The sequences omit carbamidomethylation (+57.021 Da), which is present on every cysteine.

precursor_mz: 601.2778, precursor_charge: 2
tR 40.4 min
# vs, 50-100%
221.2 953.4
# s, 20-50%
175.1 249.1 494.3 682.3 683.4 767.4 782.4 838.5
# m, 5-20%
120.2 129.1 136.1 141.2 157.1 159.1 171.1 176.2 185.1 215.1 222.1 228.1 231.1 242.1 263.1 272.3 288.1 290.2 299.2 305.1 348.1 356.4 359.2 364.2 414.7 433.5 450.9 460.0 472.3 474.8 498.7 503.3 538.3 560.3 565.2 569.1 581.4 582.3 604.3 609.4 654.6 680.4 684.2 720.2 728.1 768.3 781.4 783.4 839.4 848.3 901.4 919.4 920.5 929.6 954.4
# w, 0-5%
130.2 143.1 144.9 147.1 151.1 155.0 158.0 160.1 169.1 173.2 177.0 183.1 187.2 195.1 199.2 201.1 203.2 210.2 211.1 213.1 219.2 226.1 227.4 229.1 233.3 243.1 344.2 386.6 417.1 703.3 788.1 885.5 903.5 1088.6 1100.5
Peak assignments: a2 at 221.2; y9 at 953.4; y4 at 494.3; y8 at 838.5; b2 at 249.1; y7 at 767.4; y1 at 175.1; b3 at 364.2; imm F at 120.2; y6 at 680.4; y5 at 609.4; y9+i at 954.4; imm Y at 136.1; y8+i at 839.4; b2-H2O at 231.1; y7+i at 768.3; y10 at 1100.5
Best match: TFDASADGYVR, probability 99%
Modified residues: none
Molecular formula: C52H76N14O19
Monoisotopic mass: 1200.5411 Da
Share of listed intensity explained: 43%
Cleavages seen: 8 of 10
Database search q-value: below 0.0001
Taxon: Mycolicibacterium smegmatis
Precursor neutral mass: 1200.541 Da
Order not shown by the fragments: G8-V10

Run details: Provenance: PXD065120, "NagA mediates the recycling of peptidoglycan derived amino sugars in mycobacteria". Source organism: Mycolicibacterium smegmatis. Recorded for this sample: material: whole cells; medium: Middlebrook 7H9; time: mid-exponential phase (OD600 0.8); genotype: wild type. The protein sample was treated with trypsin for digestion. Note that the instrument was Orbitrap Fusion. Fragment tolerance: 0.5 m/z.